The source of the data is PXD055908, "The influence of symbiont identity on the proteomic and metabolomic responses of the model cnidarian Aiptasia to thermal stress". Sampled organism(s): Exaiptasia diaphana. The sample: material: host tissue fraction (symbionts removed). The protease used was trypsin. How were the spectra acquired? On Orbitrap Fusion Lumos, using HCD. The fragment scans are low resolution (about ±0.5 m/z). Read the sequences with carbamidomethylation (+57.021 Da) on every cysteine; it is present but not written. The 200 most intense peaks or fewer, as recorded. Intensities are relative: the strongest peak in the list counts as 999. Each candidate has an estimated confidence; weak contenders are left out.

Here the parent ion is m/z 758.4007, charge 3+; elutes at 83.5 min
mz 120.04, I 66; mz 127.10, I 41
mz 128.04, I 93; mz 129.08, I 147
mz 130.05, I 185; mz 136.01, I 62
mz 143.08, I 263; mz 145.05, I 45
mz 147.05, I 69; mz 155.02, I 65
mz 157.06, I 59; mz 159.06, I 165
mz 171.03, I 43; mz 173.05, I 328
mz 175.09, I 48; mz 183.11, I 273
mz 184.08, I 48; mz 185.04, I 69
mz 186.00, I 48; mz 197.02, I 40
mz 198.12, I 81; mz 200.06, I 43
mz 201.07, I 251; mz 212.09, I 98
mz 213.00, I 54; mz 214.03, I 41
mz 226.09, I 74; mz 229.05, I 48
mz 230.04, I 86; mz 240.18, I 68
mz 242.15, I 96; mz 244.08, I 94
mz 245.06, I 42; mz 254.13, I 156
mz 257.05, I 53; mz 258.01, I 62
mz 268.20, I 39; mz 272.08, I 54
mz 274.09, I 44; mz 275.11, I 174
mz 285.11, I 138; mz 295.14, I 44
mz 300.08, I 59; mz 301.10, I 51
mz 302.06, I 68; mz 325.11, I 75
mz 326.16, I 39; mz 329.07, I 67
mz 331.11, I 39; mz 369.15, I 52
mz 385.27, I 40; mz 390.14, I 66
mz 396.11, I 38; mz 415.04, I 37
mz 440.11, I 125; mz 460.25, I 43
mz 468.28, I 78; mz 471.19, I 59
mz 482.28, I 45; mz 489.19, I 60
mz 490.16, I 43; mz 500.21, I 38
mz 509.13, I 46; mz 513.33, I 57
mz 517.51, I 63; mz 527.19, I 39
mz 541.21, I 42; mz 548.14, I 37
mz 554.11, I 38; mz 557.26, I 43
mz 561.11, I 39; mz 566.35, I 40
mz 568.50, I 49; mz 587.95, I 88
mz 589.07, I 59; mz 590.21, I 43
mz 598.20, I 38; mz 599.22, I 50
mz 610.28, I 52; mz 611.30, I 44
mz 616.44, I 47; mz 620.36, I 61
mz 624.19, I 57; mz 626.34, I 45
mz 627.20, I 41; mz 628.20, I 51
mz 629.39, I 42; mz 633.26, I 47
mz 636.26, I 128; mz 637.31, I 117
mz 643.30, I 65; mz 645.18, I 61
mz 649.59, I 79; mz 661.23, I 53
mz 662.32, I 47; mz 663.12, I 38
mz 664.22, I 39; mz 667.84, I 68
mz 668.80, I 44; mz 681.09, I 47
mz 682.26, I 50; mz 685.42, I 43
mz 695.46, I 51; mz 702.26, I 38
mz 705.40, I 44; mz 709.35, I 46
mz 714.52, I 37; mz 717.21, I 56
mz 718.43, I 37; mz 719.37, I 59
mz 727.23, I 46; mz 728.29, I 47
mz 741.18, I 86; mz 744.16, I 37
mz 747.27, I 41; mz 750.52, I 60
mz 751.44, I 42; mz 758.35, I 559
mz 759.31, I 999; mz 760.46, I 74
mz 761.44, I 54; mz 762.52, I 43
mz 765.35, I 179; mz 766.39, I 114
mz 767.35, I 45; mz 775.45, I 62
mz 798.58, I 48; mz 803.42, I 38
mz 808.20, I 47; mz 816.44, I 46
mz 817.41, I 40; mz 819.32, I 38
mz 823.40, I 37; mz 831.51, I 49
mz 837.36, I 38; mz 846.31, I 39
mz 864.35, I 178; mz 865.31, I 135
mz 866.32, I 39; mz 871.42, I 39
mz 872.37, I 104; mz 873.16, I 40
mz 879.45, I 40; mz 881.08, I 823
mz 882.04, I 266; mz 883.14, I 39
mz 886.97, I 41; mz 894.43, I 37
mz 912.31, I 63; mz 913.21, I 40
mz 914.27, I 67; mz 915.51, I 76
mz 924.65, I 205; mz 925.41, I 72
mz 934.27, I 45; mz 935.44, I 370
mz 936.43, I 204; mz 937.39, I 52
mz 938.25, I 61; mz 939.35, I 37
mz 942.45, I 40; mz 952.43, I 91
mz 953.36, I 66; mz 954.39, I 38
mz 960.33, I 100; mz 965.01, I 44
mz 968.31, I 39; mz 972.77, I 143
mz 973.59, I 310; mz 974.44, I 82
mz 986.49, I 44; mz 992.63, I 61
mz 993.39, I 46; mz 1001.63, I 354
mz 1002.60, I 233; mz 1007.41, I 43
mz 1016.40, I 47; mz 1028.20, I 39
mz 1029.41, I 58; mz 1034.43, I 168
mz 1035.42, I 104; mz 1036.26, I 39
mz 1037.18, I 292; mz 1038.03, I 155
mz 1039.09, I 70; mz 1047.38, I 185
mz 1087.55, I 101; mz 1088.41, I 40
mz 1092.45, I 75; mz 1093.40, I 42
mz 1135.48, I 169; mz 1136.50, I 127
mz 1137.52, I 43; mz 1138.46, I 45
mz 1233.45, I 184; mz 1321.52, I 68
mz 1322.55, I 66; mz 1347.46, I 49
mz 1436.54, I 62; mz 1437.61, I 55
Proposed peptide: VTAGPSPNLDWTVAVEFVDKK, probability 99%
Modifications: none; Chemical formula: C104H161N25O32; Precursor mass error: +2.8 ppm; Cleavages seen: 19 of 20; Species: Exaiptasia diaphana; Observed mass: 2272.180 Da; Residues whose order the peaks leave open: N8-L9
Annotation: 120.04: imm F, 130.05: y1-NH3, 147.05: y1, 159.06: imm W, 173.05: a2, 183.11: b2-H2O, 201.07: b2, 244.08: a3, 254.13: b3-H2O, 272.08: b3, 275.11: y2, 329.07: b4, 390.14: y3, 471.19: y4-H2O, 489.19: y4, 610.28: b7, 636.26: y5, 747.27: y6-H2O, 765.35: y6, 766.39: y6 13C, 837.36: b9, 864.35: y7, 872.37: y15-NH3^2+ or y15-H2O^2+, 881.08: y15^2+, 915.51: y16-H2O^2+, 924.65: y16^2+, 935.44: y8, 936.43: y8 13C, 952.43: b10, 953.36: b10 13C, 1001.63: y18^2+, 1034.43: y9, 1035.42: y9 13C, 1037.18: y19^2+, 1087.55: y20^2+, 1135.48: y10, 1136.50: y10 13C, 1138.46: b11